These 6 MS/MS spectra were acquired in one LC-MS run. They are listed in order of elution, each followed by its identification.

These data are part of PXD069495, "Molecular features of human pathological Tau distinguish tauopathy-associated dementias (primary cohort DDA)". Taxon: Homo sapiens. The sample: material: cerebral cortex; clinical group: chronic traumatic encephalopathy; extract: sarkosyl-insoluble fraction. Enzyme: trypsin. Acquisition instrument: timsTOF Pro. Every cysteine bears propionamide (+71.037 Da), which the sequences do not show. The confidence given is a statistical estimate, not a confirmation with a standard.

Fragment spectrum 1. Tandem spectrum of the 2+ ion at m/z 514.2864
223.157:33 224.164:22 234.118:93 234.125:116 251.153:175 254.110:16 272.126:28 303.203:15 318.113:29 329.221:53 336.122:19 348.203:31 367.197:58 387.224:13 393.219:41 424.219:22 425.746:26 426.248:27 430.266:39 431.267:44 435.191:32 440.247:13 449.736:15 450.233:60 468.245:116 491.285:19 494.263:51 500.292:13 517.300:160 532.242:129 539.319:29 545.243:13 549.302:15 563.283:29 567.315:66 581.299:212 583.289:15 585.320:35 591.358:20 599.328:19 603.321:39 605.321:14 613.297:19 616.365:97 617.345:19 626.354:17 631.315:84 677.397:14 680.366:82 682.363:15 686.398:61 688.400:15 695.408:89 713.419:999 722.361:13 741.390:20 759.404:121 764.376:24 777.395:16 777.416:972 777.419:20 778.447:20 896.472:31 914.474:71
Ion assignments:
- y(3) +M[Oxidation]VK, 393.219
- y(4) +T, 494.263
- y(5) +S, 581.299
- y(6) +V, 680.366
- y(7) +P, 777.416
- y(8) +H, 914.474
- b(2) +IH, 251.153
- b(3) +P, 348.203
- y(3)-CH4SO, 329.221
- y(4)-CH4SO, 430.266
- y(5)-CH4SO, 517.300
- y(5)-H2O, 563.283
- y(6)-CH4SO, 616.365
- y(7)-CH4SO, 713.419
- y(7)-H2O, 759.404
- y(8)-H2O, 896.472
- b(6)-H2O, 617.345
- b(7)-H2O, 764.376
- a(2), 223.157
- internal-STM[Oxidation]-H2O, 318.113
- internal-STM[Oxidation], 336.122
- internal-VSTM[Oxidation], 435.191
- internal-PVSTM[Oxidation], 532.242
- internal-PVSTM[Oxidation]V, 631.315
What it could be:
1. IHPVSTM[Oxidation]VK (confidence 0.99)
Calculated monoisotopic mass: 1026.5532 Da | Taxon: Homo sapiens

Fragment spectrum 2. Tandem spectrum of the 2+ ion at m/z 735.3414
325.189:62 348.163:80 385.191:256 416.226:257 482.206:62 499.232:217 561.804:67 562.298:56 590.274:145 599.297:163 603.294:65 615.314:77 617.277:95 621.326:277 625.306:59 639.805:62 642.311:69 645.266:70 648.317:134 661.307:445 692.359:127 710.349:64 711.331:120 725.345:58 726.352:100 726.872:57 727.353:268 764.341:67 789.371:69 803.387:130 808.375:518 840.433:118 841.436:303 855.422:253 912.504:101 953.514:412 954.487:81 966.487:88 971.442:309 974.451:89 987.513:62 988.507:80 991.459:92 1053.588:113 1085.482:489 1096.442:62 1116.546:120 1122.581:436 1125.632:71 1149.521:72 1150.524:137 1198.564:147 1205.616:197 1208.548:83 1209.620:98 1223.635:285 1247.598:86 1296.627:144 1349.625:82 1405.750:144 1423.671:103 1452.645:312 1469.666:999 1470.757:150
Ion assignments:
- y(4), 416.226
- y(5) +C, 590.274
- y(6) +A, 661.307
- y(7) +F, 808.375
- y(8) +Y, 971.442
- y(9) +N, 1085.482
- y(10) +L, 1198.564
- y(11)++ +P, 648.317
- b(3) +CPL, 385.191
- b(4) +N, 499.232
- y(11)-NH3++, 639.805
- b(4)-NH3, 482.206
- b(5)-NH3, 645.266
- prec, 1469.666
- internal-PLN, 325.189
What it could be:
1. CPLNYFACPSGR (confidence 0.99)
Calculated monoisotopic mass: 1468.6591 Da | Taxon: Homo sapiens
Probable co-eluting peptide: VM[Oxidation]TPAVYAPYDVK, 2+, precursor 735.38. Ions: b(6) 615.314, y(5) 621.326, y(6) 692.359, y(7) 855.422, y(8) 954.487, y(10) 1122.581, y(11) 1223.635

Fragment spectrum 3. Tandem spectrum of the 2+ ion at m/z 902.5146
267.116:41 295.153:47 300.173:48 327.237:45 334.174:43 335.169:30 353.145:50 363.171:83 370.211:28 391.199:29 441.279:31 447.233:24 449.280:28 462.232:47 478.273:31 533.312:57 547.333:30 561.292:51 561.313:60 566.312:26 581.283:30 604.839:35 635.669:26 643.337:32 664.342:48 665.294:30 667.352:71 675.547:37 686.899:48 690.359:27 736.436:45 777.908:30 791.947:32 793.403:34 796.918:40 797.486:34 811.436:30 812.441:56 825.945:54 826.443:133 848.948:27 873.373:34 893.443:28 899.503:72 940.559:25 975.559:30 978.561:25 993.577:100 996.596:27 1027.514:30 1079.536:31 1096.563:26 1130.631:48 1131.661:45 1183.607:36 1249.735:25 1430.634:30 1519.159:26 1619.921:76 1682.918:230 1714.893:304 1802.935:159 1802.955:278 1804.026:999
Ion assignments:
- y(9), 993.577
- y(10) +H, 1130.631
- b(3) +GYI, 334.174
- b(6) +VGA, 561.292
- b(8) +IH, 811.436
- y(6)-NH3, 667.352
What it could be:
1. GYIVGAIHPVIQPVGQR (confidence 0.90)
Calculated monoisotopic mass: 1803.0155 Da | Taxon: Homo sapiens

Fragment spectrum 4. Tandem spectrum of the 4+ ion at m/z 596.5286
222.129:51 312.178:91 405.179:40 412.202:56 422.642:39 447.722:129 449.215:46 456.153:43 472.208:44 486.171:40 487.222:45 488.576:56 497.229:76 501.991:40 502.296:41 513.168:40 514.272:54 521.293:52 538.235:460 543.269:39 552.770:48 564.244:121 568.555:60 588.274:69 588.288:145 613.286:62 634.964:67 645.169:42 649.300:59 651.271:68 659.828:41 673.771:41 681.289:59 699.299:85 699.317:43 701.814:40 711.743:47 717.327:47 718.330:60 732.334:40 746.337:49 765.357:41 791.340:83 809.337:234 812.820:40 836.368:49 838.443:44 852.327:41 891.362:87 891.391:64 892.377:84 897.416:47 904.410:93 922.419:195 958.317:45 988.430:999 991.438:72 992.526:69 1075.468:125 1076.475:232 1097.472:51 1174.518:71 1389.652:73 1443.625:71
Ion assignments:
- y(2) +HR, 312.178
- y(4) +FE, 588.288
- y(5) +E, 717.327
- y(6) +C, 891.391
- y(7) +P, 988.430
- y(8) +S, 1075.468
- y(8)++, 538.235
- y(9) +V, 1174.518
- b(8), 809.337
- b(8)++, 405.179
- b(9) +L, 922.419
- y(5)-H2O, 699.317
- y(11)-H2O, 1443.625
- y(13)-H2O++, 836.368
- b(8)-H2O, 791.340
- b(9)-H2O, 904.410
- internal-PHDV, 449.215
- internal-PHDVD, 564.244
What it could be:
1. SASPHDVDLCLVSPCEFEHR (confidence 0.90)
Calculated monoisotopic mass: 2382.0733 Da | Taxon: Homo sapiens

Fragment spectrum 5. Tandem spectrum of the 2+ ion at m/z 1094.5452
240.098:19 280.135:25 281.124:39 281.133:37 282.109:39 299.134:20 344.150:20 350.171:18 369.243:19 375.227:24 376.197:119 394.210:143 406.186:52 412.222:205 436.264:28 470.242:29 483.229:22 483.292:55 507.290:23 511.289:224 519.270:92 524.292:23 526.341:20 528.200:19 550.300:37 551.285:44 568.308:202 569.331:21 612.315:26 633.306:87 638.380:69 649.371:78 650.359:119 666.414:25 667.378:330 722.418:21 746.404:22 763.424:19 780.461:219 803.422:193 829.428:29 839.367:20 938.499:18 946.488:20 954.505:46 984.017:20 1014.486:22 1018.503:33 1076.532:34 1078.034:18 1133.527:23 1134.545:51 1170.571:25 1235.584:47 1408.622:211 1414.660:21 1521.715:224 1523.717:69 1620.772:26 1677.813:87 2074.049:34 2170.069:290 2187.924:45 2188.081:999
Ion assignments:
- y(3) +GCR, 406.186
- y(4) +L, 519.270
- y(5) +N, 633.306
- y(6) +L, 746.404
- y(7) +G, 803.422
- y(9) +SQ, 1018.503
- y(10) +D, 1133.527
- y(12) +CT, 1408.622
- y(13) +L, 1521.715
- y(14) +V, 1620.772
- y(15) +G, 1677.813
- y(19), 2074.049
- b(3) +NPS, 299.134
- b(4) +I, 412.222
- b(5) +V, 511.289
- b(6) +G, 568.308
- b(7) +V, 667.378
- b(8) +L, 780.461
- b(9) +C, 954.505
- b(11) +TD, 1170.571
- b(3)-H2O, 281.124
- b(3)-NH3, 282.109
- b(4)-H2O, 394.210
- b(6)-H2O, 550.300
- b(6)-NH3, 551.285
- b(7)-H2O, 649.371
- b(7)-NH3, 650.359
- b(8)-NH3, 763.424
- a(5), 483.292
- prec, 2188.081
What it could be:
1. NPSIVGVLCTDSQGLNLGCR (confidence 0.99)
Calculated monoisotopic mass: 2187.0776 Da | Taxon: Homo sapiens

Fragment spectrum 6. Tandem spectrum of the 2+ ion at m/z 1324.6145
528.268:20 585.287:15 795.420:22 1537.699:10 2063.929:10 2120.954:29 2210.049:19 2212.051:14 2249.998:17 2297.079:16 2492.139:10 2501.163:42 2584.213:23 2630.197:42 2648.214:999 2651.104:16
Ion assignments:
- y(18), 2063.929
- y(19) +G, 2120.954
- y(20) +E, 2249.998
- y(22) +EI, 2492.139
- b(5), 528.268
- b(6) +G, 585.287
- b(8) +PL, 795.420
- b(20), 2210.049
- b(21) +S, 2297.079
- b(23) +GF, 2501.163
- prec, 2648.214
What it could be:
1. GVEIEGPLSTETNWDIAHM[Oxidation]ISGFE (confidence 0.90)
Calculated monoisotopic mass: 2647.2112 Da | Taxon: Homo sapiens